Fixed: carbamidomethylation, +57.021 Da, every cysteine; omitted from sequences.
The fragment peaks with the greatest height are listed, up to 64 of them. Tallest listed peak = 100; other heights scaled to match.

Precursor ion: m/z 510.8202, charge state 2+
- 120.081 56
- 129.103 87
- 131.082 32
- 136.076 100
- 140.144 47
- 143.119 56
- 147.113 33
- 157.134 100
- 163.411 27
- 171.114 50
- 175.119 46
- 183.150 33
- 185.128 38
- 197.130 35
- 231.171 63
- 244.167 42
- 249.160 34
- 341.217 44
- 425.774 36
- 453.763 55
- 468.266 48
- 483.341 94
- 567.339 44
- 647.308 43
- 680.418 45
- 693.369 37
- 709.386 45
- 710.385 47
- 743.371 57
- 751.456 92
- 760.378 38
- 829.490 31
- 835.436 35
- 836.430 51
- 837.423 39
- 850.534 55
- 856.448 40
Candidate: GIVALVHGVR (firm, 99%)
Mods: none | Elemental formula: C46H81N15O11 | Cleavages seen: 6 of 9 | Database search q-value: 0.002
Fragment assignments: 143.119 a2, 171.114 b2, 175.119 y1, 341.217 b4, 425.774 y8++, 468.266 y4, 567.339 y5, 680.418 y6, 751.456 y7, 850.534 y8

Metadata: The protease used was trypsin. These are HCD spectra acquired on LTQ Orbitrap Elite.